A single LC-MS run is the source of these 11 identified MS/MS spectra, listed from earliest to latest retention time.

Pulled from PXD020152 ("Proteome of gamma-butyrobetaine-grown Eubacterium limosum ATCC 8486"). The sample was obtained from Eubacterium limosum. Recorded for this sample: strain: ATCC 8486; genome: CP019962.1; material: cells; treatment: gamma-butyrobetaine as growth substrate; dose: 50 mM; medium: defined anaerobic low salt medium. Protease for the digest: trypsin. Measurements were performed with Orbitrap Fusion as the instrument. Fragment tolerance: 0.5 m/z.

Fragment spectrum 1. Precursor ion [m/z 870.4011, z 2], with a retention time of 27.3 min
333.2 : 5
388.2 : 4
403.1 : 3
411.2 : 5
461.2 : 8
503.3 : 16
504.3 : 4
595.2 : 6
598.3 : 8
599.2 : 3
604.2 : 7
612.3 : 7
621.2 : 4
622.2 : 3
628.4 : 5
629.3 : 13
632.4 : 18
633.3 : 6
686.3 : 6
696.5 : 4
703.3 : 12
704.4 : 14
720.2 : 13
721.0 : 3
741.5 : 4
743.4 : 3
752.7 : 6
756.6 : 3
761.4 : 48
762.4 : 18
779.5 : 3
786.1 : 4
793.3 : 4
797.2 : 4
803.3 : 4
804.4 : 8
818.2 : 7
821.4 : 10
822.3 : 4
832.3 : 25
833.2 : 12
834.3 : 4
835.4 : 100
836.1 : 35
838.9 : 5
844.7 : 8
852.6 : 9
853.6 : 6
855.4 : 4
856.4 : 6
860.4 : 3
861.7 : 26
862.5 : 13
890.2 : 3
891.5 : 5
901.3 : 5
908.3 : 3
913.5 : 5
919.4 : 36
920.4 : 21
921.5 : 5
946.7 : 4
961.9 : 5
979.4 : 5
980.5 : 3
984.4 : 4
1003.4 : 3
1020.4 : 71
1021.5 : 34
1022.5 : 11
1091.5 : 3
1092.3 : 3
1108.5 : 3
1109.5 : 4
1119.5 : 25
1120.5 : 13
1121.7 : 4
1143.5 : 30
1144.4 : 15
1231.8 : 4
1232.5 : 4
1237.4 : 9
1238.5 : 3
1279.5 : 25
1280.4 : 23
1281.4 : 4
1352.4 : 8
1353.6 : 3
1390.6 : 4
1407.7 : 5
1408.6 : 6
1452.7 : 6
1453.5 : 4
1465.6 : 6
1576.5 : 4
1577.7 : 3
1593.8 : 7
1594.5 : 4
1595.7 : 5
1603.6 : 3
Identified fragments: 1020.4 (y9+), 761.4 (y6+), 919.4 (y8+), 1021.5 (y9+ 13C), 1279.5 (y11+), 832.3 (y7+), 1119.5 (y10+), 1280.4 (y11+ 13C), 920.4 (y8+ 13C), 762.4 (y6+ 13C), 632.4 (y5+), 503.3 (y4+), 704.4 (y12++), 1120.5 (y10+ 13C), 720.2 (b6+), 833.2 (y7+ 13C), 703.3 (b6-NH3+), 821.4 (b7+), 1237.4 (b11+), 461.2 (b4+), 804.4 (b7-NH3+), 1352.4 (b12+), 1593.8 (b14+), 604.2 (b5-NH3+), 1465.6 (b13+), 633.3 (y5+ 13C), 333.2 (b3+), 891.5 (b8-NH3+), 979.4 (b9+), 901.3 (y8-H2O+), 1407.7 (y12+), 822.3 (b7+ 13C), 1390.6 (y12-NH3+), 504.3 (y4+ 13C), 388.2 (y3+), 1576.5 (b14-NH3+), 793.3 (a7+), 803.3 (b7-H2O+), 621.2 (b5+), 1003.4 (y9-NH3+), 721.0 (b6+ 13C), 1108.5 (b10+), 1577.7 (b14-NH3+ 13C), 980.5 (b9+ 13C), 1238.5 (b11+ 13C), 743.4 (y6-H2O+), 1091.5 (b10-NH3+), 908.3 (b8+)
Rank 1: FANQC[+57.0215]VTSAEEDLQK, probability 0.99
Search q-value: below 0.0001

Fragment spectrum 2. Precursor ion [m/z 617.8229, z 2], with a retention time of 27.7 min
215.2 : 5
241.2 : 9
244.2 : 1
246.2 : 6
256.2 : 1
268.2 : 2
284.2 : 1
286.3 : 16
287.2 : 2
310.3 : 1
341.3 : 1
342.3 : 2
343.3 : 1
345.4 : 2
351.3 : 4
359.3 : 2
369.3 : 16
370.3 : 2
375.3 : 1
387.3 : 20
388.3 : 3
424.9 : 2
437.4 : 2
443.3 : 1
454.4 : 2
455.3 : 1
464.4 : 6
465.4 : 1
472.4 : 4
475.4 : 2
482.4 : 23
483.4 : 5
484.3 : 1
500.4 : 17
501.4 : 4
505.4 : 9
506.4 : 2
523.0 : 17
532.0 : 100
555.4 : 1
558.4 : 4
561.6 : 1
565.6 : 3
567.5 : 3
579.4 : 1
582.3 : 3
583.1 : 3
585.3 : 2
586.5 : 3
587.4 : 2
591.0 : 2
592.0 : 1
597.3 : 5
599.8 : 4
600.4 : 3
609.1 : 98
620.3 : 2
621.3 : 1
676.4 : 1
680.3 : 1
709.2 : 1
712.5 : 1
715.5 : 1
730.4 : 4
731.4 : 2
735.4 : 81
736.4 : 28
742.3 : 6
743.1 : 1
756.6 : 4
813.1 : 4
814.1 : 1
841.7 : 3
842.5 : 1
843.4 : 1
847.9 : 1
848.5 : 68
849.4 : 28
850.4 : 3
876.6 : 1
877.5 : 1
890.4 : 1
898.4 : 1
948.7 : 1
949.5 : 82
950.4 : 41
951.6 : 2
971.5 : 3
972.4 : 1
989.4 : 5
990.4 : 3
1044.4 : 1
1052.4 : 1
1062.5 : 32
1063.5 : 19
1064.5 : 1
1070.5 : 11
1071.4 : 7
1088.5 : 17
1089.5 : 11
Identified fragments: 532.0 (y9++), 609.1 (precursor-H2O++), 949.5 (y8+), 735.4 (y6+), 848.5 (y7+), 950.4 (y8+ 13C), 1062.5 (y9+), 736.4 (y6+ 13C), 849.4 (y7+ 13C), 482.4 (b5-H2O+), 387.3 (b4+), 1063.5 (y9+ 13C), 523.0 (y9-H2O++), 1088.5 (b10+), 500.4 (b5+), 286.3 (b3+), 369.3 (b4-H2O+), 1070.5 (b10-H2O+), 1089.5 (b10+ 13C), 505.4 (y4+), 1071.4 (b10-H2O+ 13C), 246.2 (y2+), 989.4 (b9+), 597.3 (b6-H2O+), 501.4 (b5+ 13C), 472.4 (a5+), 730.4 (b7+), 388.3 (b4+ 13C), 971.5 (b9-H2O+), 990.4 (b9+ 13C), 567.5 (y10++), 345.4 (y3+), 359.3 (a4+), 506.4 (y4+ 13C), 731.4 (b7+ 13C), 972.4 (b9-H2O+ 13C)
Rank 1: TALTLDDC[+57.0215]VVK, probability 0.99
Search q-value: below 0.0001

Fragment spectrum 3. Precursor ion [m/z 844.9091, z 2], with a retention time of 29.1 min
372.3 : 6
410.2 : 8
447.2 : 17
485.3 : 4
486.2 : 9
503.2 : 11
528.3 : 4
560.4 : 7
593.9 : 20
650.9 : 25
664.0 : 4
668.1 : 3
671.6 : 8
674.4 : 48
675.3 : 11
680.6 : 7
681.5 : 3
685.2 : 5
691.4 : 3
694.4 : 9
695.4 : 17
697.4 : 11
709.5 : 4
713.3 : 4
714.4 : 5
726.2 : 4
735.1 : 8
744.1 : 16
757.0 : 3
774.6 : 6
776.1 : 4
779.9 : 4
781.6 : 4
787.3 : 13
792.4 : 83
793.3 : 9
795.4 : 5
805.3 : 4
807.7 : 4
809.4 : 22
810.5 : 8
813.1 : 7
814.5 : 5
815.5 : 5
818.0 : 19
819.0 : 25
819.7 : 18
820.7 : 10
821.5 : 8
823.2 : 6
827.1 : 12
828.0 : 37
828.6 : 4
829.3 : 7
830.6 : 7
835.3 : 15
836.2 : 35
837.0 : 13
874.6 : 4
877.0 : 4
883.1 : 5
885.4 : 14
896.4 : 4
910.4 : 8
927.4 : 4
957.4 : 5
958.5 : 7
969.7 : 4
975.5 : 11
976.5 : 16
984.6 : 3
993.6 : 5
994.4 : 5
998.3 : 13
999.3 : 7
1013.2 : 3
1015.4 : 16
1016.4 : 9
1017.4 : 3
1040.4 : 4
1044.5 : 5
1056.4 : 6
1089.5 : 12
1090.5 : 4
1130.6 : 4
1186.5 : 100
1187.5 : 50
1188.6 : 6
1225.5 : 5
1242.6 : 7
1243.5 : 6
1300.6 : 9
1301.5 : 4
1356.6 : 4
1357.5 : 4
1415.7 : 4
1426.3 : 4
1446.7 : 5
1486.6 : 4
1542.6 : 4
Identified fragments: 1186.5 (y11+), 1187.5 (y11+ 13C), 674.4 (y6+), 836.2 (precursor-H2O++), 650.9 (y12++), 809.4 (y15++), 593.9 (y11++), 447.2 (y4+), 1015.4 (b10+), 744.1 (y14++), 787.3 (y7+), 1089.5 (y10+), 675.3 (y6+ 13C), 975.5 (y9+), 503.2 (b5+), 1016.4 (b10+ 13C), 486.2 (b5-NH3+), 1300.6 (y12+), 560.4 (y5+), 1242.6 (b12+), 958.5 (y9-NH3+), 1243.5 (b12+ 13C), 714.4 (b7+), 1225.5 (b12-NH3+), 957.4 (y9-H2O+), 485.3 (b5-H2O+), 1356.6 (b13+), 1415.7 (y13+), 1542.6 (b15+), 1357.5 (b13+ 13C), 1301.5 (y12+ 13C), 1090.5 (y10+ 13C)
Rank 1: AMADNPNMGINLNSVK, probability 0.99
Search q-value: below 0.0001

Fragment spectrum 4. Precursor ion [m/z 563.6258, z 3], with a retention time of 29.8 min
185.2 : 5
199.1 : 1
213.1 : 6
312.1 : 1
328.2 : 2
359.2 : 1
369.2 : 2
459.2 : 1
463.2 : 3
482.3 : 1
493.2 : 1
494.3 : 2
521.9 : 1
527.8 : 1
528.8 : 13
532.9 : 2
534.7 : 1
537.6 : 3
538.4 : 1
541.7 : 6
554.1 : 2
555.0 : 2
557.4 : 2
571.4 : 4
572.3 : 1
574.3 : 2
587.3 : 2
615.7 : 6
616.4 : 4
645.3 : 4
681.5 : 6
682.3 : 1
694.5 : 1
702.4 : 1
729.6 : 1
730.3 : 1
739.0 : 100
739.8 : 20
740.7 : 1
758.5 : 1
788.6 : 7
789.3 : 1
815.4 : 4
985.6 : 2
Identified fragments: 739.0 (y13++), 528.8 (y9-H2O++), 788.6 (y14++), 681.5 (y12++), 213.1 (b2+), 185.2 (a2+), 571.4 (y5+), 328.2 (b3+), 494.3 (b9++), 572.3 (y5+ 13C)
Rank 1: LVDMGVKEDMPDLVK, probability 0.99
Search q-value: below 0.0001

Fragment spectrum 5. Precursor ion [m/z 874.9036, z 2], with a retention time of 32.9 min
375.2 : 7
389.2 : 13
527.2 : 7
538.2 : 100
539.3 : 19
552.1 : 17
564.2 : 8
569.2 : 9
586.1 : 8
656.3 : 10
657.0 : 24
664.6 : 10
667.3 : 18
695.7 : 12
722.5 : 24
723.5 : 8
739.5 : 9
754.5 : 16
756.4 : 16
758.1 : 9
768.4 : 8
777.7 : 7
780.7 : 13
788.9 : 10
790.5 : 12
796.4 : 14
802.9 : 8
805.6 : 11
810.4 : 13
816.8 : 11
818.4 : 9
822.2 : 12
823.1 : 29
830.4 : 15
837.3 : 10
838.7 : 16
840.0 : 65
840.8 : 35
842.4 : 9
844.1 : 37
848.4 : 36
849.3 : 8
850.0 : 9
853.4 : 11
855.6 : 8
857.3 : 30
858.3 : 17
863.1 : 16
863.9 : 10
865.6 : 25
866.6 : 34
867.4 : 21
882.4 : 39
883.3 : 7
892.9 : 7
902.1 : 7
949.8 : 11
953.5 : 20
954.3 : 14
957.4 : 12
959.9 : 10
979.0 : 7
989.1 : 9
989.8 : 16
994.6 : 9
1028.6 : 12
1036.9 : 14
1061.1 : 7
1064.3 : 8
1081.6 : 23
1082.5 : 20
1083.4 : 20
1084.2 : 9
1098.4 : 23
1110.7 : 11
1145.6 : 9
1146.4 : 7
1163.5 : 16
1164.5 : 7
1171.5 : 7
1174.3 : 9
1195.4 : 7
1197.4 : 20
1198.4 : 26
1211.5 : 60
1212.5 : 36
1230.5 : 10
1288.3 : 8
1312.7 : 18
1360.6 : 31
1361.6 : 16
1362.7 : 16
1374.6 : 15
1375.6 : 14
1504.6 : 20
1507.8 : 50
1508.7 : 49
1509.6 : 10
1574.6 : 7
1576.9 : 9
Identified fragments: 538.2 (y4+), 1211.5 (b10+), 1507.8 (y12+), 1508.7 (y12+ 13C), 882.4 (y7+), 1212.5 (b10+ 13C), 1360.6 (y11+), 722.5 (y6+), 1098.4 (b9+), 867.4 (b7+), 1082.5 (y9+), 1197.4 (y10+), 953.5 (y8+), 539.3 (y4+ 13C), 667.3 (b5+), 552.1 (b4+), 1361.6 (y11+ 13C), 754.5 (y12++), 1374.6 (b11+), 796.4 (b6+), 1375.6 (b11+ 13C), 954.3 (y8+ 13C), 389.2 (b3+), 818.4 (y13++), 723.5 (y6+ 13C), 768.4 (a6+), 1574.6 (b13+), 375.2 (y3+), 883.3 (y7+ 13C)
Rank 1: IQFYDEAC[+57.0215]AIYEAR, probability 0.99
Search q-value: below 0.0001

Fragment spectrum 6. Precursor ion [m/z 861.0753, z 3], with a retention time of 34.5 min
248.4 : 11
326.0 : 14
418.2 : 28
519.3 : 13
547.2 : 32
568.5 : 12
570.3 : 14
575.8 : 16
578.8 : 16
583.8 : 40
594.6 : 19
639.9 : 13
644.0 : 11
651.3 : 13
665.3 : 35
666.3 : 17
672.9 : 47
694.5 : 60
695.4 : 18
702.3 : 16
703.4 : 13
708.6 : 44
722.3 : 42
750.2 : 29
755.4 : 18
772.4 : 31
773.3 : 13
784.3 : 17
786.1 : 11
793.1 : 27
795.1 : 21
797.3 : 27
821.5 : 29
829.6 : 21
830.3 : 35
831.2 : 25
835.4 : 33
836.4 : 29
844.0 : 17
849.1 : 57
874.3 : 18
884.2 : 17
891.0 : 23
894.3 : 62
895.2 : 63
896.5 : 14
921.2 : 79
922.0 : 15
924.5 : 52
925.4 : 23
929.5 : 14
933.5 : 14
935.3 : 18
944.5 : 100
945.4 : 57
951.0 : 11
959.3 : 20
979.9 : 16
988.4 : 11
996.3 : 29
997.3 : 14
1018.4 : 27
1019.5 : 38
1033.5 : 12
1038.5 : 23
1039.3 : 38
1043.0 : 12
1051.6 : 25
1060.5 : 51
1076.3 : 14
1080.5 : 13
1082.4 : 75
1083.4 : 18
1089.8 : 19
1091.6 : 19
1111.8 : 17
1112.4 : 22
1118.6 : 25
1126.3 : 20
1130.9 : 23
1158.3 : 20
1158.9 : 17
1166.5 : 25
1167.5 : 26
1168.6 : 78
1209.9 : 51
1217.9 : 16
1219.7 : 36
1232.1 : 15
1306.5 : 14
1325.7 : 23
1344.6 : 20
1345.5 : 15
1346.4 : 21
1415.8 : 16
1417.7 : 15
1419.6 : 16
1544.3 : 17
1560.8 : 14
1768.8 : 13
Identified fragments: 944.5 (b17++), 1082.4 (b19++), 895.2 (b16++), 694.5 (y6+), 924.5 (y8+), 672.9 (b12++), 708.6 (b13++), 583.8 (y10++), 835.4 (b7-H2O+), 547.2 (y5+), 772.4 (b14++), 821.5 (y15++), 418.2 (y4+), 1018.4 (b18++), 793.1 (y14++), 1167.5 (b21++), 1166.5 (y10+), 925.4 (y8+ 13C), 1038.5 (y9+), 829.6 (b15++), 1344.6 (b12+), 695.4 (y6+ 13C), 1217.9 (b22++), 1415.8 (b13+), 1345.5 (b12+ 13C), 248.4 (y2+)
Rank 1: DINPHLYSGEMSAQNMVFEGLTK, probability 0.99
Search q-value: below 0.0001

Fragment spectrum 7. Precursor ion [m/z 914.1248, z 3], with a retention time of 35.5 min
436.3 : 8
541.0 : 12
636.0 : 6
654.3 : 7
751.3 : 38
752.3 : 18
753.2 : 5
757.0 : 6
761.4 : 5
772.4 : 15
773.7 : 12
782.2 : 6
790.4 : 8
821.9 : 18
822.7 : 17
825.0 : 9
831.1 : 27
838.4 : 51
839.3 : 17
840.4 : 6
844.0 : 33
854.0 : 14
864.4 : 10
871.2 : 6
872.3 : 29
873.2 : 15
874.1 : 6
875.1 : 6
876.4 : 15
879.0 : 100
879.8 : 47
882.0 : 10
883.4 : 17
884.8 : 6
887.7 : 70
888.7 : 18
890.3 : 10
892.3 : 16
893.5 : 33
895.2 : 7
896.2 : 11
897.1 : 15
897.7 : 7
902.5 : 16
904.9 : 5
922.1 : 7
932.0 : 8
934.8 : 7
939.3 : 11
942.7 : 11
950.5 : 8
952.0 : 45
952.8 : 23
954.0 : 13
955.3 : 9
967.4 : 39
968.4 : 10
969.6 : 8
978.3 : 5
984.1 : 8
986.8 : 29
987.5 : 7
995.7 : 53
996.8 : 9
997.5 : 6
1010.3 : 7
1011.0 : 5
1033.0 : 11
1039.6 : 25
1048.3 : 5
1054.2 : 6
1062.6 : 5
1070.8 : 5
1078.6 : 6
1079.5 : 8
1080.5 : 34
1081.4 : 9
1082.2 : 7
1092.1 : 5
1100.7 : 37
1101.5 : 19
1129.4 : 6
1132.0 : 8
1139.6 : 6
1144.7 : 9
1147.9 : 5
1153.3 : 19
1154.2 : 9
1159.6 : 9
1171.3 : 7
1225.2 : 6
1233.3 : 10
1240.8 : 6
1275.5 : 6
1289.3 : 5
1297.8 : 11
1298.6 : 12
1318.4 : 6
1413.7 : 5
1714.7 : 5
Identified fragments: 887.7 (b16++ or y16++), 995.7 (b18++), 838.4 (y7+), 952.0 (y17++ or b17++), 967.4 (y8+), 751.3 (y6+), 1080.5 (y9+), 831.1 (b15++), 1153.3 (b21++), 752.3 (y6+ 13C), 821.9 (b15-H2O++), 839.3 (y7+ 13C), 876.4 (y23+++), 541.0 (y9++), 1297.8 (b23++), 968.4 (y8+ 13C), 1233.3 (b22++), 1081.4 (y9+ 13C), 1079.5 (b20++), 436.3 (y3+), 654.3 (y5+)
Rank 1: IRDQIVLEGSSFESVLESPAFC[+57.0215]EK, probability 0.90
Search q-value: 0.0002

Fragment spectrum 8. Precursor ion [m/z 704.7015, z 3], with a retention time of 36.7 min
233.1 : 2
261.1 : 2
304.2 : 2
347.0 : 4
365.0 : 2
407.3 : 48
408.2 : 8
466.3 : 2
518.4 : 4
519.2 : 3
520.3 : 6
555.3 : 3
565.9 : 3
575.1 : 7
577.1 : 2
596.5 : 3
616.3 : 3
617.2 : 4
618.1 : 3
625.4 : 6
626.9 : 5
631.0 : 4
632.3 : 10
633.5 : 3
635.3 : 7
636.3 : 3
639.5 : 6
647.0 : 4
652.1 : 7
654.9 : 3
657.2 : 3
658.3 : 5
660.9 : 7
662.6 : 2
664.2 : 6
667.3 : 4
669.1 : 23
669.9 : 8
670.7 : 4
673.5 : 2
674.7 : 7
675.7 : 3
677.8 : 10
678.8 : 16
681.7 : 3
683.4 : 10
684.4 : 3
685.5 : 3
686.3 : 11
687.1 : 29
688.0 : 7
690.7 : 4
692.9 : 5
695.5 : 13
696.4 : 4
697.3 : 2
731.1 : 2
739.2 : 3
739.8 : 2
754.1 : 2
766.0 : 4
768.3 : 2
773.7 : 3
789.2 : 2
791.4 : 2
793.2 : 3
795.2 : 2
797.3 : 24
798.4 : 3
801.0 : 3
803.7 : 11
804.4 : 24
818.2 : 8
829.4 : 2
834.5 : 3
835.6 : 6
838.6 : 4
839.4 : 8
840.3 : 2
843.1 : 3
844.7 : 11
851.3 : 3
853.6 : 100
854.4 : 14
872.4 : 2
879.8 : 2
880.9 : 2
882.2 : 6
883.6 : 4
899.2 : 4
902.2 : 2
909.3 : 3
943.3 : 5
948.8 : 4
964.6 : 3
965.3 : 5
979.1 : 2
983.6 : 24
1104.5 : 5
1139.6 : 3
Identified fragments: 853.6 (b16++), 407.3 (y3+), 687.1 (y12-H2O++), 983.6 (b18++), 797.3 (b15++), 844.7 (b16-H2O++), 408.2 (y3+ 13C), 635.3 (y5+), 835.6 (y7+), 520.3 (y4+), 636.3 (y5+ 13C), 964.6 (y8+)
Rank 1: TAHLEAVAEILEEADIPYK, probability 0.99
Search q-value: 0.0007

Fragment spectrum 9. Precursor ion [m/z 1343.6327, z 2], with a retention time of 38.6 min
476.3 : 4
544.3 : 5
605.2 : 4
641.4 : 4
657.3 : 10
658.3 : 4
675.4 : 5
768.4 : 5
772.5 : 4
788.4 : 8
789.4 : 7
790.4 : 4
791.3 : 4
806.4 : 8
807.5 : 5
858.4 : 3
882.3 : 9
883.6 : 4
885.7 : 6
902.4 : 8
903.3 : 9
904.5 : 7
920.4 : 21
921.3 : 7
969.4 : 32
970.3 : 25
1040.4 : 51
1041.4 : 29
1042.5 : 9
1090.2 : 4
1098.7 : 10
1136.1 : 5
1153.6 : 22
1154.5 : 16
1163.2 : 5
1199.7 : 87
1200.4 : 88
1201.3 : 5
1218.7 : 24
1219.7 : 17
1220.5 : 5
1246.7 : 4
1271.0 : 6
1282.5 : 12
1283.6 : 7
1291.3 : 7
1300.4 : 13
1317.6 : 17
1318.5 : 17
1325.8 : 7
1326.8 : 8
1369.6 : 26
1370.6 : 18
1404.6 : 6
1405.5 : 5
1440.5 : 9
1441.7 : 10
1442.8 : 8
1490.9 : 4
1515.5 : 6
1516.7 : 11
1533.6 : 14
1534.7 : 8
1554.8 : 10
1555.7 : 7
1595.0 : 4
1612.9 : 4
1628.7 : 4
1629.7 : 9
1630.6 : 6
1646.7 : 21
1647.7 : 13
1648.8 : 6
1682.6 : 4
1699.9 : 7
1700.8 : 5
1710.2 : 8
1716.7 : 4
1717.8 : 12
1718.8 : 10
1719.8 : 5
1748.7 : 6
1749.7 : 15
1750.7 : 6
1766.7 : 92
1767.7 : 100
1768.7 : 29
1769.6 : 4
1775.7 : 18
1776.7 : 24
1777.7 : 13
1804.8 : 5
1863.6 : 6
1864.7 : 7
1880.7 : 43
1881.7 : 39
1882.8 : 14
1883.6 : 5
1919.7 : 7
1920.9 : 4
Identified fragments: 1767.7 (y16+ 13C), 1766.7 (y16+), 1040.4 (y9+), 1880.7 (y17+), 1881.7 (y17+ 13C), 969.4 (y8+), 1041.4 (y9+ 13C), 1369.6 (y12+), 970.3 (y8+ 13C), 1153.6 (y10+), 1646.7 (b15+), 920.4 (b8+), 1370.6 (y12+ 13C), 1318.5 (b12+ 13C), 1317.6 (b12+), 1154.5 (y10+ 13C), 1749.7 (y16-NH3+), 1533.6 (b14+), 1647.7 (b15+ 13C), 1717.8 (b16+), 1282.5 (y11+), 1098.7 (y20++), 657.3 (b6-H2O+), 1554.8 (y14+), 1718.8 (b16+ 13C), 1441.7 (y13+ 13C), 882.3 (y7+), 1629.7 (b15-NH3+), 903.3 (b8-NH3+), 1440.5 (y13+), 806.4 (b7+), 1534.7 (b14+ 13C), 902.4 (b8-H2O+), 788.4 (b7-H2O+), 1555.7 (y14+ 13C), 1283.6 (y11+ 13C), 921.3 (b8+ 13C), 1630.6 (b15-NH3+ 13C), 1750.7 (y16-NH3+ 13C), 1515.5 (b14-H2O+), 1404.6 (b13+), 1748.7 (y16-H2O+), 1804.8 (b17+), 807.5 (b7+ 13C), 675.4 (b6+), 1405.5 (b13+ 13C), 544.3 (b5-H2O+), 768.4 (y6+), 1628.7 (b15-H2O+), 658.3 (b6-H2O+ 13C), 605.2 (y5+), 476.3 (y4+)
Rank 1: FTLEAIMNPDNASEIASNYEDITK, probability 0.99
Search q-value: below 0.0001

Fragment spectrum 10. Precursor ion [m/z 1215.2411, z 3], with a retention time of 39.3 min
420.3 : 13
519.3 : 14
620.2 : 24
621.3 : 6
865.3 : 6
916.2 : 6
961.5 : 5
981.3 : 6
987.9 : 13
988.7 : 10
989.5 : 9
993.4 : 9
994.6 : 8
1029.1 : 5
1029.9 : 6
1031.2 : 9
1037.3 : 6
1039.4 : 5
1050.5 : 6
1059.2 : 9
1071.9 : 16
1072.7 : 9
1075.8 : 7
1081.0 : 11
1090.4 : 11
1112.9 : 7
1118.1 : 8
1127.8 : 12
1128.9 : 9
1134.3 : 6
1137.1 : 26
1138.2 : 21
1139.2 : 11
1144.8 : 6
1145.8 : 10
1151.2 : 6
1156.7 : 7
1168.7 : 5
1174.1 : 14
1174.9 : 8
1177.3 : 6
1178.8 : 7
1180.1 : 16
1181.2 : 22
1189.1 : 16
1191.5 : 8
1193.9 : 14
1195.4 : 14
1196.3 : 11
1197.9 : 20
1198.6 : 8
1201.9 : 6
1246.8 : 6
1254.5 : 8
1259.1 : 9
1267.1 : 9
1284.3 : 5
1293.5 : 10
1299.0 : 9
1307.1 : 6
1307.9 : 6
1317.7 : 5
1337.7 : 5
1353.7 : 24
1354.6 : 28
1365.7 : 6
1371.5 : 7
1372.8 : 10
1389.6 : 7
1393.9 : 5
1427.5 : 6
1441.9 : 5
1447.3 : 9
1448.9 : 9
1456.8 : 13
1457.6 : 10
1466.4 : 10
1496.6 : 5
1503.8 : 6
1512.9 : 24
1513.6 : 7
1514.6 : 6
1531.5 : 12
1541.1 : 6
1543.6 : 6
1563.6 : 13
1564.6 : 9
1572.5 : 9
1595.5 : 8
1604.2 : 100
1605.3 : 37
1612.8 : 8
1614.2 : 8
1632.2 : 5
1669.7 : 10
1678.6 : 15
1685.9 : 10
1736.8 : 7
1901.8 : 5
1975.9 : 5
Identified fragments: 1604.2 (b31-H2O++), 1137.1 (b22-H2O++), 1353.7 (y12+), 620.2 (y5+), 1512.9 (b29++), 1678.6 (b32++), 519.3 (y4+), 1195.4 (y10+), 420.3 (y3+), 1563.6 (b30++), 1196.3 (y10+ 13C), 1457.6 (y27++), 993.4 (y8+), 1447.3 (b28-H2O++), 1448.9 (y27-H2O++ or y13-H2O+), 1259.1 (y23++), 1612.8 (b31++), 621.3 (y5+ 13C), 1037.3 (y18++), 1307.1 (y24++), 1503.8 (b29-H2O++), 1975.9 (b19+)
Rank 1: ILSDDGEGDEPVAASDIQYTTIGTTTEMITVMNR, probability 0.99
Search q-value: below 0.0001

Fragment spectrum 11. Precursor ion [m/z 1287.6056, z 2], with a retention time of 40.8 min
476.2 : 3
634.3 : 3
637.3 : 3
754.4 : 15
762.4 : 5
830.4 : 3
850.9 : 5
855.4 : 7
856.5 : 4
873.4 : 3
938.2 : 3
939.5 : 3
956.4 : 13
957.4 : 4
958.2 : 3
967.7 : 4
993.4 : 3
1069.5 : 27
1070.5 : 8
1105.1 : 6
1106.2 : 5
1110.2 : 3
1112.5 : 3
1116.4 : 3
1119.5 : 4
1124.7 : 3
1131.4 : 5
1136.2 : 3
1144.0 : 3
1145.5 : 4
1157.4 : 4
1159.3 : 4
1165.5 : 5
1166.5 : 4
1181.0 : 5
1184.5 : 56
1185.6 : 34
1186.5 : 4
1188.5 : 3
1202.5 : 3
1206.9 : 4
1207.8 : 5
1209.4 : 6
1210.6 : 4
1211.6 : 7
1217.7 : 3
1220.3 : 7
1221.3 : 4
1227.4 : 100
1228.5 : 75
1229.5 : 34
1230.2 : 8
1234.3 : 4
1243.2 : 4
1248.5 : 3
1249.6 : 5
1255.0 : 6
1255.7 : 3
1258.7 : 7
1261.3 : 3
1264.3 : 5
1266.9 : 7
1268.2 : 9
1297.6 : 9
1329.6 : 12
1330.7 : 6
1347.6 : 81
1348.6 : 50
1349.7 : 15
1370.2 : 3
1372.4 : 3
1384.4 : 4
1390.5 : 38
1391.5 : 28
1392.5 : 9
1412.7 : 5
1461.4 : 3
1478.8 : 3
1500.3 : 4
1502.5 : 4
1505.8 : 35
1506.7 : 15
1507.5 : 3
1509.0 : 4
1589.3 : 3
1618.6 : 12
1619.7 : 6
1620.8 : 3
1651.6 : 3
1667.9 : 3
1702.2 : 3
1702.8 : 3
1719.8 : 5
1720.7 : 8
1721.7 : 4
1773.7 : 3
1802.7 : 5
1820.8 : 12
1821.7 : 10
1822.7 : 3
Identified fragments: 1227.4 (y10+), 1347.6 (b11+), 1228.5 (y10+ 13C), 1184.5 (b10+), 1348.6 (b11+ 13C), 1390.5 (y11+), 1505.8 (y12+), 1185.6 (b10+ 13C), 1391.5 (y11+ 13C), 1069.5 (b9+), 1506.7 (y12+ 13C), 754.4 (y6+), 956.4 (b8+), 1820.8 (b15+), 1329.6 (b11-H2O+), 1618.6 (y13+), 1821.7 (b15+ 13C), 1070.5 (b9+ 13C), 855.4 (y7+), 1209.4 (y10-H2O+), 1619.7 (y13+ 13C), 1802.7 (b15-H2O+), 1719.8 (b14+), 856.5 (y7+ 13C), 957.4 (b8+ 13C), 1210.6 (y10-H2O+ 13C), 939.5 (b8-NH3+), 476.2 (y4-H2O+), 1112.5 (y9-H2O+)
Rank 1: LDDELKELLDYPC[+57.0215]DTPYFTQV, probability 0.90
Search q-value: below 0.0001